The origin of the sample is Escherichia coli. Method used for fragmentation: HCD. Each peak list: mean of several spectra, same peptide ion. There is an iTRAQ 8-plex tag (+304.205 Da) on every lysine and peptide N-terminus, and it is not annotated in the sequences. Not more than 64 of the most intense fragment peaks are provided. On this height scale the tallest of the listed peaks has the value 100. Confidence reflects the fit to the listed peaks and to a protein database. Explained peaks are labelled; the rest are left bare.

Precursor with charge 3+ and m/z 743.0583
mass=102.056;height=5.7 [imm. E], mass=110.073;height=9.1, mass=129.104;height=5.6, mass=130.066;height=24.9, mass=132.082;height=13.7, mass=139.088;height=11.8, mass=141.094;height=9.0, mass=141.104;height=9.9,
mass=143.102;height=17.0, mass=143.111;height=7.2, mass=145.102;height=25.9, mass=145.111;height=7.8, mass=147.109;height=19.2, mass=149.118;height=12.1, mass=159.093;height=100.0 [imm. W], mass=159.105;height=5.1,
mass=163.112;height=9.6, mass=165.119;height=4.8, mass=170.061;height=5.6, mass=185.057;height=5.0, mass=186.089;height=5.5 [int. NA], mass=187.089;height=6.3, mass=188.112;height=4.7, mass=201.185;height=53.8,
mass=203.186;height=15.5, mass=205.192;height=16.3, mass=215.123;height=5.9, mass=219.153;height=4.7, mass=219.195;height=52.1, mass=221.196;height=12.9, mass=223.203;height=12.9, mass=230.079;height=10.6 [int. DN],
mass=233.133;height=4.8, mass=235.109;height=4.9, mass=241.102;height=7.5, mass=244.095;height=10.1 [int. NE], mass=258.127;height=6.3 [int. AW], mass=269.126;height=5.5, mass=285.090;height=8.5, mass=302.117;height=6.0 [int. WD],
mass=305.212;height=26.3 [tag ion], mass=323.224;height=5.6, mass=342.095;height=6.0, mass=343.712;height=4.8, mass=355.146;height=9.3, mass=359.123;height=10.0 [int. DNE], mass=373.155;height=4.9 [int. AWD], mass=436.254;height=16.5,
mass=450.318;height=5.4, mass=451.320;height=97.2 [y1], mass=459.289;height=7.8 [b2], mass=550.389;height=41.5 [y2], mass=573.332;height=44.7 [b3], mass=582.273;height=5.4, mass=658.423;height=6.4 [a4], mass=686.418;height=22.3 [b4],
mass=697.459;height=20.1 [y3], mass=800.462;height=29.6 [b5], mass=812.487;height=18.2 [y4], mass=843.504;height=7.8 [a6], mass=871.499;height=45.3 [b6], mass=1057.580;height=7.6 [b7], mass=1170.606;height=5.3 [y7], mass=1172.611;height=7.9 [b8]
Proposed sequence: PGNINAWDNEDFVK [confident]
Monoisotopic mass: 2226.1531 Da; Explained intensity: 54%; Bond coverage: 11 of 13; Protein's organism: Escherichia coli